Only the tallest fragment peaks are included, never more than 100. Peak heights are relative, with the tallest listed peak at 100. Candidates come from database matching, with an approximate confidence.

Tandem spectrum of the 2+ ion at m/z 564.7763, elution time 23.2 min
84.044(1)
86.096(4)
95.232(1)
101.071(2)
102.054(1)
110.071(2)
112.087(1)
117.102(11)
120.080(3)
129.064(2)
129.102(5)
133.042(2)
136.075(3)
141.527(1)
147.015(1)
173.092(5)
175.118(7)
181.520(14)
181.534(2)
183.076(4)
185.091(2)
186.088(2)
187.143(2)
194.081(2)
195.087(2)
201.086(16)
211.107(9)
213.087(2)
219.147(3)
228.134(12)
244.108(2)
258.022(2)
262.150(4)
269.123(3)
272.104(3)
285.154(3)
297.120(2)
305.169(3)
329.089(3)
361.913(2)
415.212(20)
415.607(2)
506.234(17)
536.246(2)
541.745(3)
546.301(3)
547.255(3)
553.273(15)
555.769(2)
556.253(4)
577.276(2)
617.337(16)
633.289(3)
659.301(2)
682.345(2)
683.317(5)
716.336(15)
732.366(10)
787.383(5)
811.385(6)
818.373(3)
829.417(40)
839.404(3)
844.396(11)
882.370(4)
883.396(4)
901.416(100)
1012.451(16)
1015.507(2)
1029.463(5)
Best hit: VQGGAYGSSFR
Conf.: 99%
Mass error: +1.8 ppm
Matched intensity: 51%
Backbone bonds with an ion: 8 of 10
Protein's organism: Toxoplasma gondii
Residues the ladder does not order: S8-F10
Peak labels: immonium Q-NH3 = 84.044, immonium Q = 101.071, immonium R-NH3 = 112.087, immonium F = 120.080, internal-GA = 129.064, immonium Y = 136.075, y1 = 175.118, internal-QG = 186.088, b2-NH3 = 211.107, b2 = 228.134, b3 = 285.154, y10-H2O^2 = 506.234, y5-NH3 = 536.246, y5 = 553.273, precursor-H2O^2 = 555.769, precursor-NH3^2 = 556.253, b7 = 633.289, y6 = 716.336, y7 = 787.383, y8 = 844.396, y9-H2O = 883.396, y9 = 901.416, y10-NH3 = 1012.451, y10 = 1029.463
Probable second peptide in the scan: EAVPDASANVR, 2+, precursor 564.79. Ions: b2 = 201.086, y5 = 546.301, y6 = 617.337, y7 = 732.366, y8 = 829.417

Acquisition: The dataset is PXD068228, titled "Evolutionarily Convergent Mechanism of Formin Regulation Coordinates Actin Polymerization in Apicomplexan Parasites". Species: Toxoplasma gondii ME49. Proteolytic enzyme: trypsin. The instrument in this experiment was Orbitrap Eclipse.